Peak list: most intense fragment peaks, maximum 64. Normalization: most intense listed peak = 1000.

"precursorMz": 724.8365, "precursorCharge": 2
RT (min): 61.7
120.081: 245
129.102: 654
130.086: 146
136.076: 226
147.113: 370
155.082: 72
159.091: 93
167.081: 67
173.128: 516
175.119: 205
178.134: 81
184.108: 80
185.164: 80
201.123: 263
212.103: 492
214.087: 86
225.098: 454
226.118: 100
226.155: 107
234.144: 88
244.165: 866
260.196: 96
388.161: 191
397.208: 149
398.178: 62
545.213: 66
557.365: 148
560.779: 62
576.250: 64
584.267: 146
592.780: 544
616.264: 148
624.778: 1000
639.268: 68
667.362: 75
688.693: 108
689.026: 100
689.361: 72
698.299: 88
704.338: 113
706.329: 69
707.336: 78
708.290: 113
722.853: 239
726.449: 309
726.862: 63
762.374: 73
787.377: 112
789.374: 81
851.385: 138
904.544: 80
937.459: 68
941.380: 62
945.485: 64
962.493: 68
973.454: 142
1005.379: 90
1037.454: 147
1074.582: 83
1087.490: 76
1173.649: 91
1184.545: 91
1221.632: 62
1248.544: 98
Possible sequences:
* SLPNWM[Oxidation]NM[Oxidation]AQPK: 0.99
Mods: oxidation on M6 and oxidation on M8; Chemical formula: C62H97N17O19S2; Monoisotopic mass: 1447.6588 Da; Precursor error: -0.2 ppm; Intensity explained: 49%; Source protein: Exocyst complex component 4 (EXOC4, Q96A65); Protein positions: 651-662; Species: Homo sapiens
Peaks accounted for: 147.113 = y1, 244.165 = y2, 704.338 = y6, 1037.454 = y8, 576.250 = y9^2, 1248.544 = y10, 624.778 = y10^2, 201.123 = b2, 129.102 = y1-H2O, 130.086 = y1-NH3, 226.155 = y2-H2O, 787.377 = y7-CH4SO, 973.454 = y8-CH4SO, 1184.545 = y10-CH4SO, 592.780 = y10-CH4SO^2, 616.264 = y10-NH3^2, 173.128 = a2, 159.091 = immonium W

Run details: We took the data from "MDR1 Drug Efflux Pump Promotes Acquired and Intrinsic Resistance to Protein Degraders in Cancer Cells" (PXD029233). The sample under study is from Homo sapiens. Experimental condition: strain: SUM159; material: cancer cells; resistance: MZ1-resistant; extract: total proteome. The peptides result from digestion with trypsin. MS2 fragmentation method: HCD.